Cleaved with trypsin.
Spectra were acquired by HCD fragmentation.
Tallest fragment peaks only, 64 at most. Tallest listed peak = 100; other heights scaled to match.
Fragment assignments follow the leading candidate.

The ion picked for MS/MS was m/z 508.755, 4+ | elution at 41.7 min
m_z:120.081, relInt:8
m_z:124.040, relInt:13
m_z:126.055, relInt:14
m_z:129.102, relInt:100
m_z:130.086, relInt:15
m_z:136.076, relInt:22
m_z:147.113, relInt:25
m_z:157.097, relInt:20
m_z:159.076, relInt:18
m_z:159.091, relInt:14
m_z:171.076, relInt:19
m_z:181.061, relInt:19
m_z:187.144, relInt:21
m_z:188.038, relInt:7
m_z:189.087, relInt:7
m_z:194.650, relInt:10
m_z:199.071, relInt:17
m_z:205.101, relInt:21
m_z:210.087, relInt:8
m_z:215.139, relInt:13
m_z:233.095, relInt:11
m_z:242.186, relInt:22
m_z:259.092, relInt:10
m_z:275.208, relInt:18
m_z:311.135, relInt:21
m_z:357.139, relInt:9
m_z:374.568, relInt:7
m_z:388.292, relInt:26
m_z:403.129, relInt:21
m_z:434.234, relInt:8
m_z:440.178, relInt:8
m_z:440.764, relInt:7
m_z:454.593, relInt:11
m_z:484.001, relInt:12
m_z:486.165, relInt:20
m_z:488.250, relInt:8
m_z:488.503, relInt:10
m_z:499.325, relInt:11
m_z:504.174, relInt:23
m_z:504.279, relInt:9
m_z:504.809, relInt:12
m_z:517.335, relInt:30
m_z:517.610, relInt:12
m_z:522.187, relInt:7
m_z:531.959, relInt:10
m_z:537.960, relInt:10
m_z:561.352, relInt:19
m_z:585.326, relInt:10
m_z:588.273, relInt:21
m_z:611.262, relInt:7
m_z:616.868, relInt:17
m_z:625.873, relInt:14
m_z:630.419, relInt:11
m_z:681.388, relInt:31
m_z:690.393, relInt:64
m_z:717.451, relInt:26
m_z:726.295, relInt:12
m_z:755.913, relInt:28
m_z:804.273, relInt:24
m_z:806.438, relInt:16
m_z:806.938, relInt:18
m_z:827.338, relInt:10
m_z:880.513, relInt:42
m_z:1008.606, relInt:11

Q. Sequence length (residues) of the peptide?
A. It contains 17 residues.

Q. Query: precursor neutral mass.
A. (m/z − 1.00728) × 4 = 2030.991 Da.

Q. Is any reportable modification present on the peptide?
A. Yes, specifically oxidation on M4.

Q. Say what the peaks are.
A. 147.113 [y1 +K], 275.208 [y2 +K], 388.292 [y3 +L], 194.650 [y3++], 517.335 [y4 +E], 630.419 [y5 +L], 717.451 [y6 +S], 880.513 [y7 +Y], 440.764 [y7++], 1008.606 [y8 +K], 504.809 [y8++], 561.352 [y9++ +L], 374.568 [y9+++], 625.873 [y10++ +E], 690.393 [y11++ +E], 755.913 [y12++ +M], 504.279 [y12+++], 806.438 [y13++ +T], 537.960 [y13+++], 522.187 [b5], 129.102 [y1-H2O], 130.086 [y1-NH3], 499.325 [y4-H2O], 616.868 [y10-H2O++], 681.388 [y11-H2O++], 199.071 [b2-H2O], 357.139 [b4-CH4SO], 403.129 [b4-H2O], 504.174 [b5-H2O], 189.087 [a2], 205.101 [int TM-CO], 233.095 [int TM], 242.186 [int LK], 259.092 [int EE], 136.076 [imm. Y], 806.938 [y13++ M+1]

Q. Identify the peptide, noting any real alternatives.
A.
- ESGM(+15.99)TMEELKYSLELKK (prob. 99%)

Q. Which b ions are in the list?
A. b5.

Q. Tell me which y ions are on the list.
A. y1, y2, y3, y4, y5, y6, y7, y8, y9, y10, y11, y12 and y13.